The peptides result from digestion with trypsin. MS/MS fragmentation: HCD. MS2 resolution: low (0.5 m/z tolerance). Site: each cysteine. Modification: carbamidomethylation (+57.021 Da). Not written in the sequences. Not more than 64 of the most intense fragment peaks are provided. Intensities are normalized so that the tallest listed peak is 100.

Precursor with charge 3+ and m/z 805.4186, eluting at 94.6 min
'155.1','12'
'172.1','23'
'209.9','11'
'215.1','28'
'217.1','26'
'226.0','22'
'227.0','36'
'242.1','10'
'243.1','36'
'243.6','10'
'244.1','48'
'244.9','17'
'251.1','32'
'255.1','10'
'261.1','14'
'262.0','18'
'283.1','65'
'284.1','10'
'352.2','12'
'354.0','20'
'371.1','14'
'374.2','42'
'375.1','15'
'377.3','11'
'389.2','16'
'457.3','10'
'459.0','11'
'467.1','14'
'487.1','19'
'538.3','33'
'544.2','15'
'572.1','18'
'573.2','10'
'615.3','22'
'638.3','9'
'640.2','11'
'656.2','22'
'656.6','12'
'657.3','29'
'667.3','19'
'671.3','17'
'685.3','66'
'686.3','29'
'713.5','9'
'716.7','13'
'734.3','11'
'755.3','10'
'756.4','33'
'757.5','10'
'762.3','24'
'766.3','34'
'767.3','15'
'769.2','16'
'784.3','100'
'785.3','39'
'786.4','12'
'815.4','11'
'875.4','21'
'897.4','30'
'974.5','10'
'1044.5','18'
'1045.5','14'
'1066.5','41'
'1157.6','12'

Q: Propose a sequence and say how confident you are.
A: LHTDAFVPGQPFELQFLVLEN (0.99)

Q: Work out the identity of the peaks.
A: y2 262.0, y3 375.1, y6 734.3, b2 251.1, b3 352.2, b4 467.1, b5 538.3, b6 685.3, b7 784.3, b10 1066.5, b12²⁺ 656.2, y2-H2O 244.1, b6-H2O 667.3, b7-H2O 766.3, a6 657.3, a7 756.4, b6 isotope 686.3, b7-H2O isotope 767.3, b7 isotope 785.3

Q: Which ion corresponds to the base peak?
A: The peak at m/z 784.3 is assigned to b7, which represents the first 7 residues (LHTDAFV), charge 1+.

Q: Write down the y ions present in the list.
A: y2, y3 and y6.